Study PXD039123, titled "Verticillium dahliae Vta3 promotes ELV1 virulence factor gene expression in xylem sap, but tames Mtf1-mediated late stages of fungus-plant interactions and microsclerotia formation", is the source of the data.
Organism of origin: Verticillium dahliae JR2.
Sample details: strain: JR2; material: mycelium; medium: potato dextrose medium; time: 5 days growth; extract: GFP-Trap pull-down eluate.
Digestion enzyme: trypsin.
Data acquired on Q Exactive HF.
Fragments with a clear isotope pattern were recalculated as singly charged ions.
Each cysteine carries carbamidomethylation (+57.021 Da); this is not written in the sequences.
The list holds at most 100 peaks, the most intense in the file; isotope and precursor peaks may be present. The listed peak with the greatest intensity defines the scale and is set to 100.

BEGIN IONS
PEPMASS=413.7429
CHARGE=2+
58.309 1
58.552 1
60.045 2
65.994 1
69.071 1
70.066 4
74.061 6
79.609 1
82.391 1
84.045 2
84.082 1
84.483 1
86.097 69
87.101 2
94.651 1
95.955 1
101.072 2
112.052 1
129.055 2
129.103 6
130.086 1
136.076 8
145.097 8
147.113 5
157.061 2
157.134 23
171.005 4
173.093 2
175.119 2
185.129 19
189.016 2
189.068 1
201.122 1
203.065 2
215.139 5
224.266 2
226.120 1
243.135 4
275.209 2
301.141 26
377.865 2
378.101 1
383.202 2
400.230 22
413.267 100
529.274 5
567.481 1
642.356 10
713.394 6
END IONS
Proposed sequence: IALEPQR 0.98
Modified residues: none
Precursor error: +0.5 ppm
Cleavages seen: 5 of 6
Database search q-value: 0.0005
Organism: Verticillium dahliae
Order taken from the database: P5-Q6
Ion assignments:
70.066 → imm. P
84.045 → imm. E-H2O
86.097 → imm. L/I
87.101 → imm. L/I+i
101.072 → imm. Q
157.134 → a_2
175.119 → y_1
185.129 → b_2
215.139 → int LE-CO
226.120 → int PQ
243.135 → int LE
383.202 → y_3-NH3
400.230 → y_3
529.274 → y_4
642.356 → y_5
713.394 → y_6